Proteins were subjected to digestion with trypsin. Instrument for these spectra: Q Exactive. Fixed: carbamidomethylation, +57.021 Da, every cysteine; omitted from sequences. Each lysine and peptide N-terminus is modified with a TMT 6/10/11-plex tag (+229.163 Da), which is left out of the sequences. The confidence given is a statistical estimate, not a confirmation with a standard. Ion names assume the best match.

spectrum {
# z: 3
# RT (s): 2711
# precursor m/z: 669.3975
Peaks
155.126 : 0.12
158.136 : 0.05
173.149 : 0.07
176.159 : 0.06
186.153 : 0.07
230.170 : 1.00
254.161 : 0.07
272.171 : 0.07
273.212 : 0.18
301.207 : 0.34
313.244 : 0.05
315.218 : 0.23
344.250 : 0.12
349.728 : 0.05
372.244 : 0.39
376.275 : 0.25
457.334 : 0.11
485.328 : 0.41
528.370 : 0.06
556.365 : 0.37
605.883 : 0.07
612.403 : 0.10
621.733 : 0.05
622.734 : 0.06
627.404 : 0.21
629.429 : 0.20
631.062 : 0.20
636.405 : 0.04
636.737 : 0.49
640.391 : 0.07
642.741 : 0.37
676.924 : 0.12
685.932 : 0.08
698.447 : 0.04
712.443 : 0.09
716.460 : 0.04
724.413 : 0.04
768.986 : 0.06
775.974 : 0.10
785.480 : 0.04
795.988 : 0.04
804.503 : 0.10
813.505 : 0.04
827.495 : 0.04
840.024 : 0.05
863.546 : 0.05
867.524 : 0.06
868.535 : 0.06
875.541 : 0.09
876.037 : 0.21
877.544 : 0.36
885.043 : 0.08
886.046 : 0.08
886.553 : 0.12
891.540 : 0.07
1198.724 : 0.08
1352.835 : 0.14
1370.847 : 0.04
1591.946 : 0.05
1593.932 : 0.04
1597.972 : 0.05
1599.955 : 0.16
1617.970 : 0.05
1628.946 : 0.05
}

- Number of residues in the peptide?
  12 residues.

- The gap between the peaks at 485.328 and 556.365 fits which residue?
  Measured gap 71.037 versus residue mass 71.037: a match to alanine (A).

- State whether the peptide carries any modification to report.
  Yes (phosphorylation on S9).

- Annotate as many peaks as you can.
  [(376.275, "y1"), (629.429, "y3"), (315.218, "y3 2+"), (301.207, "b1"), (372.244, "b2"), (485.328, "b3"), (556.365, "b4"), (605.883, "b8 2+"), (612.403, "y3-NH3"), (698.447, "y4-H3PO4"), (349.728, "y4-H3PO4 2+"), (827.495, "y5-H3PO4"), (1352.835, "y8-H3PO4"), (676.924, "y8-H3PO4 2+"), (712.443, "y9-H3PO4 2+"), (768.986, "y10-H3PO4 2+"), (804.503, "y11-H3PO4 2+"), (640.391, "b9-H3PO4 2+"), (273.212, "a1"), (344.250, "a2"), (457.334, "a3"), (528.370, "a4"), (636.737, "parent-H3PO4 3+"), (254.161, "internal PR"), (230.170, "whole tag")]

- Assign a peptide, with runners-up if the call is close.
  AALAPAKES[Phospho]PRK - 99%